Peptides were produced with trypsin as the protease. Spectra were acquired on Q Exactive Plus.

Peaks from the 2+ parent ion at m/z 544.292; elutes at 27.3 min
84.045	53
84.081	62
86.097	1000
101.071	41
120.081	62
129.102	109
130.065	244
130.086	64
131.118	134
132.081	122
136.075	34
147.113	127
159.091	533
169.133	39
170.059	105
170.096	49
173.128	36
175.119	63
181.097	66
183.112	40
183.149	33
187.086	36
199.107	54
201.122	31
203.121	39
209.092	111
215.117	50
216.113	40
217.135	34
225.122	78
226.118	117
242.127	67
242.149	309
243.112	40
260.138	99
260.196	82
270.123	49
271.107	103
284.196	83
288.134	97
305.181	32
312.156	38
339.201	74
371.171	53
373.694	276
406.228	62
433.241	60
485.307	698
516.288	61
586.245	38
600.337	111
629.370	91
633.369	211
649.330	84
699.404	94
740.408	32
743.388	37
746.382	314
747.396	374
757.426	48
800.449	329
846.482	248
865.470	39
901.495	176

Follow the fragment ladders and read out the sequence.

The neutral mass calculated from the precursor m/z 544.292 and charge 2+ is 1086.569 Da.

Reading the y ions from the C-terminus, with water plus a proton (19.018) as the start:
y1 147.113: +128.095 = K
y2 260.196: +113.083 = L/I
y4 485.307: +225.111 = a mass that would fit P + Q
y5 600.337: +115.030 = D
y6 699.404: +99.067 = V
y7 800.449: +101.045 = T
y8 901.495: +101.046 = T
How far from the last y ion to MH+? 186.08 = W

Result: WTTVD[225.111 Da]LK, incomplete where a mass is shown. L = Leu or Ile.

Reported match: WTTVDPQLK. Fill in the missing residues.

225.111 Da is PQ, whose residues add up to 225.111.
The peptide's calculated mass is 1086.571 Da.

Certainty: 99%
Peak assignments:
147.11 y1
260.20 y2
485.31 y4
600.34 y5
699.40 y6
800.45 y7
901.50 y8
288.13 b2
129.10 y1-18
130.09 y1-17
270.12 b2-18
371.17 b3-18
260.14 a2
173.13 int(TV-28)
183.11 int(TV-18)
201.12 int(TV)
226.12 int(PQ)
242.15 int(QL)
312.16 int(VDP)
339.20 int(PQL)
84.05 imm(Q-17)
84.08 imm(K-17)
86.10 imm(L/I)
101.07 imm(Q)
159.09 imm(W)